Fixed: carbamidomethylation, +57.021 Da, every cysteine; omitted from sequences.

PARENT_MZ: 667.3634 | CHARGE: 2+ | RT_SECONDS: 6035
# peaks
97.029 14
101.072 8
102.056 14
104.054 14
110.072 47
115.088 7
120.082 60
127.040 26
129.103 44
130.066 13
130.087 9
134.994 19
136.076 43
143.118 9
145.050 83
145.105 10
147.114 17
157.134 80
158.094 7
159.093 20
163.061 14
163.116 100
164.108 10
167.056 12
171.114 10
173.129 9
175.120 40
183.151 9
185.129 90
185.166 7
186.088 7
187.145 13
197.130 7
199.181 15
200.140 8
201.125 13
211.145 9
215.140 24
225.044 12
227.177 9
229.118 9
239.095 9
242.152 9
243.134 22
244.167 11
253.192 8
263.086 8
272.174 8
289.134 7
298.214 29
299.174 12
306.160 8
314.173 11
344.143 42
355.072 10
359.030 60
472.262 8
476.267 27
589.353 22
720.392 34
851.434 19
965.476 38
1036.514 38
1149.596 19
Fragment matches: [(175.12, "y1"), (306.16, "y2"), (476.27, "y4"), (589.35, "y5"), (720.39, "y6"), (851.43, "y7"), (965.48, "y8"), (1036.51, "y9"), (1149.60, "y10"), (185.13, "b2"), (298.21, "b3"), (158.09, "y1-NH3"), (289.13, "y2-NH3"), (157.13, "a2"), (299.17, "internal LAN"), (104.05, "imm. M")]
Putative IDs:
1) ALLANMMIGIMR: very high, 99%
Molecular formula: C57H104N16O14S3 | Theoretical neutral mass: 1332.7080 Da | Source protein: Large ribosomal subunit protein uL6 (rplF, Q1Q161) | Residues: 72-83 | Precursor neutral mass: 1332.712 Da

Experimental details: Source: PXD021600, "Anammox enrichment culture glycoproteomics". The study covers Candidatus Kuenenia stuttgartensis and Candidatus Brocadia sapporoensis. Sample conditions: material: enrichment culture biomass. Proteolysis was carried out with trypsin. Mass spectrometer Q Exactive, fragmentation HCD.